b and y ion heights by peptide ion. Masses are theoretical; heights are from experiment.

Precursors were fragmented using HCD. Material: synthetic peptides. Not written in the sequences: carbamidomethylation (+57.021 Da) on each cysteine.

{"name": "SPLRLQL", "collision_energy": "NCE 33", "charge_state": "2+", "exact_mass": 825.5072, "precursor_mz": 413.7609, "mz": [132.102, 185.092, 227.642, 260.160, 284.184, 298.176, 348.214, 370.245, 373.245, 454.277, 529.346, 567.361, 642.430, 695.420, 739.482], "int": [210, 190, 40, 30, 20, 20, 30, 450, 20, 230, 390, 130, 999, 160, 270], "ion": ["y1", "b2", "b4++", "y2", "b5++", "b3", "b6++", "y6++", "y3", "b4", "y4", "b5", "y5", "b6", "y6"]}

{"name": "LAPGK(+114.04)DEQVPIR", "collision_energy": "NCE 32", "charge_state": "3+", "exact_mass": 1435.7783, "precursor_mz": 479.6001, "mz": [175.119, 185.128, 193.132, 242.666, 288.203, 385.256, 484.324, 549.799, 578.309, 581.341, 612.383, 626.836, 662.354, 741.425, 856.452, 953.469, 1098.590, 1155.612], "int": [120, 190, 100, 10, 30, 999, 210, 40, 40, 10, 90, 729, 30, 80, 140, 20, 30, 90], "ion": ["y1", "b2", "y3++", "y4++", "y2", "y3", "y4", "y8++", "y9++", "b5", "y5", "y10++", "y11++", "y6", "y7", "b8", "y8", "y9"]}

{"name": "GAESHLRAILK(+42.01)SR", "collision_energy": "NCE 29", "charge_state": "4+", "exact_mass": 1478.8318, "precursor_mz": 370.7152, "mz": [129.066, 175.119, 216.632, 262.151, 376.196, 379.240, 408.251, 411.714, 432.257, 443.285, 451.265, 468.257, 474.944, 499.827, 545.341, 568.357, 611.873, 658.425, 676.394, 729.462, 822.422], "int": [180, 110, 20, 549, 130, 609, 480, 160, 569, 350, 90, 40, 110, 999, 470, 420, 739, 90, 150, 130, 30], "ion": ["b2", "y1", "y3++", "y2", "b7++", "y9+++", "y10+++", "b8++", "y3", "y7++", "y11+++", "b9++", "y12+++", "y8++", "y4", "y9++", "y10++", "y5", "y11++", "y6", "b8"]}

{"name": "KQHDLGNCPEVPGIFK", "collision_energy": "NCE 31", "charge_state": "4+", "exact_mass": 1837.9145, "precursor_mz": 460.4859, "mz": [147.113, 257.161, 281.173, 294.181, 311.669, 318.480, 340.180, 394.220, 397.201, 407.265, 443.755, 464.287, 477.217, 509.247, 525.743, 561.340, 590.264, 622.331, 639.798, 660.408, 679.352, 789.451, 793.395, 886.503, 953.426], "int": [160, 20, 400, 300, 20, 20, 30, 30, 200, 50, 30, 180, 759, 50, 110, 999, 320, 60, 10, 120, 20, 10, 90, 10, 110], "ion": ["y1", "b2", "y5++", "y2", "b5++", "b8+++", "b6++", "b3", "b7++", "y3", "y8++", "y4", "b8++", "b4", "b9++", "y5", "b10++", "b5", "b11++", "y6", "b6", "y7", "b7", "y8", "b8"]}

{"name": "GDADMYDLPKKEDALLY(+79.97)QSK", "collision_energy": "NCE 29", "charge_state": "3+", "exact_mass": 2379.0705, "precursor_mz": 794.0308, "mz": [147.113, 173.056, 234.145, 244.093, 359.120, 490.160, 605.233, 682.314, 718.317, 739.827, 750.379, 768.250, 775.346, 806.921, 831.401, 864.434, 902.438, 945.966, 1011.486, 1069.000, 1104.518], "int": [80, 150, 50, 180, 220, 220, 200, 60, 280, 80, 450, 60, 70, 400, 210, 400, 230, 999, 480, 360, 190], "ion": ["y1", "b2", "y2", "b3", "b4", "b5", "y4", "b12++", "y5", "b13++", "y12++", "b7", "b14++", "y13++", "y6", "y14++", "y7", "y15++", "y16++", "y17++", "y18++"]}

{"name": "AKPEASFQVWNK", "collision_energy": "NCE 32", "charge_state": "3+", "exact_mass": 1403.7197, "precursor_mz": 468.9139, "mz": [131.081, 147.113, 200.139, 261.156, 273.655, 292.656, 366.190, 411.219, 426.235, 447.235, 497.272, 546.303, 584.304, 603.301, 674.362, 731.372, 821.430, 859.431, 908.462, 958.499, 979.500, 1108.542], "int": [10, 190, 310, 819, 50, 30, 30, 20, 80, 999, 100, 839, 380, 50, 270, 140, 60, 100, 40, 20, 40, 30], "ion": ["y2++", "y1", "b2", "y2", "y4++", "b6++", "b7++", "y6++", "b4", "y3", "b5", "y4", "b6", "y10++", "y5", "b7", "y6", "b8", "y7", "b9", "y8", "y9"]}

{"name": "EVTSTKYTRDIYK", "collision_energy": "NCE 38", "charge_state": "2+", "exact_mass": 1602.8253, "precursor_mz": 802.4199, "mz": [147.113, 229.118, 310.176, 330.166, 423.260, 533.780, 538.287, 543.801, 591.293, 594.325, 637.841, 647.836, 688.364, 694.388, 729.367, 737.899, 795.436, 809.404, 958.499, 1066.553, 1086.594, 1181.580, 1187.642, 1274.674, 1294.664, 1375.722, 1457.727], "int": [490, 559, 490, 120, 110, 40, 80, 110, 260, 100, 130, 30, 160, 130, 30, 60, 340, 40, 999, 100, 500, 250, 360, 390, 30, 440, 20], "ion": ["y1", "b2", "y2", "b3", "y3", "b9++", "y4", "y8++", "b10++", "y9++", "y10++", "b11++", "y11++", "y5", "b12++", "y12++", "y6", "b7", "y7", "b9", "y8", "b10", "y9", "y10", "b11", "y11", "b12"]}

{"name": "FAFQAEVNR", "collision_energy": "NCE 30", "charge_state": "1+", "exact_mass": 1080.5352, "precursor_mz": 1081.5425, "mz": [175.119, 219.113, 289.162, 366.181, 388.230, 494.240, 565.277, 588.310, 694.320], "int": [999, 330, 280, 210, 919, 340, 410, 360, 679], "ion": ["y1", "b2", "y2", "b3", "y3", "b4", "b5", "y5", "b6"]}

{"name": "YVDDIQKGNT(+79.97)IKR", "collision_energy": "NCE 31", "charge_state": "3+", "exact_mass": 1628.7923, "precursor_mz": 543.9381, "mz": [175.119, 263.139, 303.214, 378.166, 416.298, 448.739, 493.193, 512.769, 569.311, 626.824, 684.338, 733.872, 768.376, 896.471], "int": [400, 440, 240, 70, 180, 120, 70, 80, 270, 659, 999, 260, 370, 210], "ion": ["y1", "b2", "y2", "b3", "y3", "y7++", "b4", "y8++", "y9++", "y10++", "y11++", "y12++", "y6", "y7"]}

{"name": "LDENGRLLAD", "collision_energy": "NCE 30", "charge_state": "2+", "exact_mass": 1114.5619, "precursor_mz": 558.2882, "mz": [134.045, 205.082, 229.118, 358.161, 399.709, 456.251, 491.769, 644.373, 685.326, 758.416, 798.410, 887.458, 911.495, 982.532, 1002.485], "int": [651, 953, 999, 163, 209, 163, 116, 488, 163, 674, 581, 929, 674, 139, 813], "ion": ["y1", "y2", "b2", "b3", "b7++", "b8++", "b9++", "y6", "b6", "y7", "b7", "y8", "b8", "b9", "y9"]}

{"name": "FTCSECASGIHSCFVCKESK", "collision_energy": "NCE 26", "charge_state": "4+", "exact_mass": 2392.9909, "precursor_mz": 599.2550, "mz": [147.113, 234.145, 249.123, 409.154, 427.862, 513.575, 572.760, 590.597, 633.611, 641.289, 651.313, 662.622, 715.966, 726.342, 749.648, 749.969, 769.858, 805.377, 885.392, 949.913, 993.429], "int": [70, 140, 390, 20, 30, 60, 20, 120, 30, 150, 100, 220, 999, 220, 220, 210, 460, 340, 400, 170, 190], "ion": ["y1", "y2", "b2", "b3", "y10+++", "y13+++", "y9++", "y15+++", "y16+++", "y10++", "y5", "y17+++", "y18+++", "y12++", "y19+++", "b19+++", "y13++", "y14++", "y15++", "y16++", "y17++"]}

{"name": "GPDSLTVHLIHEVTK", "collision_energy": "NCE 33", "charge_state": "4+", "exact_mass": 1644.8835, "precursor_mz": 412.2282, "mz": [147.113, 155.081, 248.160, 270.108, 307.169, 326.191, 347.229, 357.140, 359.213, 363.711, 392.896, 404.203, 420.253, 430.591, 459.601, 476.271, 488.782, 538.317, 585.817, 588.840, 613.330, 645.382, 688.898, 726.414, 839.499, 976.557, 1075.626, 1176.674], "int": [390, 290, 539, 120, 140, 160, 210, 40, 30, 40, 70, 20, 70, 70, 30, 260, 999, 240, 20, 400, 340, 180, 20, 300, 270, 150, 20, 10], "ion": ["y1", "b2", "y2", "b3", "y5++", "y8+++", "y3", "b4", "y9+++", "y6++", "y10+++", "b8++", "y7++", "y11+++", "y12+++", "y4", "y8++", "y9++", "b11++", "y10++", "y5", "y11++", "y12++", "y6", "y7", "y8", "y9", "y10"]}

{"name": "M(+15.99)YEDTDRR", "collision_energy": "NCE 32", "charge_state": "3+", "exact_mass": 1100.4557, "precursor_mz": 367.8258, "mz": [166.114, 175.119, 223.627, 274.151, 331.220, 331.664, 396.186, 477.717], "int": [959, 999, 90, 799, 110, 300, 300, 70], "ion": ["y2++", "y1", "y3++", "y4++", "y2", "y5++", "y6++", "y7++"]}